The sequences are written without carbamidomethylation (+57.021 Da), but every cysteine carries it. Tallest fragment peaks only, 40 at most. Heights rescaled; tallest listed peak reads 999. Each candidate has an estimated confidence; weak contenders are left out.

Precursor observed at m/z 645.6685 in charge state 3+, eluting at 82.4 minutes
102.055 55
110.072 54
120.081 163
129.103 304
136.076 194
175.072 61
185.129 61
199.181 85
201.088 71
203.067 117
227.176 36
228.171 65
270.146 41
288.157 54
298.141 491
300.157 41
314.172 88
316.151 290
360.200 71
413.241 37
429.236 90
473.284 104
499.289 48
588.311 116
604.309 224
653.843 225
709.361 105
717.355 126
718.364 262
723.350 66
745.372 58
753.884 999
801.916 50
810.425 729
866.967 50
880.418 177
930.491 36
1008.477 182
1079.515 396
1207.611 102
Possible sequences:
  DSIIAEVKAQYEDIANR | confident
Modified residues: none
Calculated mass: 1933.9745 Da
Matched intensity: 90%
Measured neutral mass: 1933.984 Da
Order not fixed by the main ion series: D1-S2, A15-R17
Peak identities:
102.055 55 immonium E
110.072 54 ?
120.081 163 ?
129.103 304 ?
136.076 194 immonium Y
175.072 61 a2
185.129 61 int IA
199.181 85 int II-CO
201.088 71 int AE
203.067 117 b2
227.176 36 int II
228.171 65 int VK
270.146 41 ?
288.157 54 a3
298.141 491 b3-H2O
300.157 41 int AEV
314.172 88 int IAE
316.151 290 b3
360.200 71 y3
413.241 37 int IAEV
429.236 90 b4
473.284 104 y4
499.289 48 ?
588.311 116 y5
604.309 224 y10^2
653.843 225 y11^2
709.361 105 y12-H2O^2
717.355 126 y6
718.364 262 y12^2
723.350 66 b13-NH3^2
745.372 58 y13-NH3^2
753.884 999 y13^2
801.916 50 y14-NH3^2
810.425 729 y14^2
866.967 50 y15^2
880.418 177 y7
930.491 36 ?
1008.477 182 y8
1079.515 396 y9
1207.611 102 y10

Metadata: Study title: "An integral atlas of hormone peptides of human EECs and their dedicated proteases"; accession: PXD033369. The specimen is from Homo sapiens. Human ileum-derived organoids with doxycycline-inducible NEUROG3 were differentiated into enteroendocrine cells to study prohormone processing. CRISPR-Cas9 knockouts of hormone-processing proteases (PCSK1, PCSK2, PCSK1/PCSK2, CPE, CPB1 and others) were compared with parental and wild-type sibling clones by peptidomics of intracellular lysates and stimulated secretomes, in technical triplicates. Peptides analyzed as is, no protease digest. The mass spectrometer was Orbitrap Exploris 480.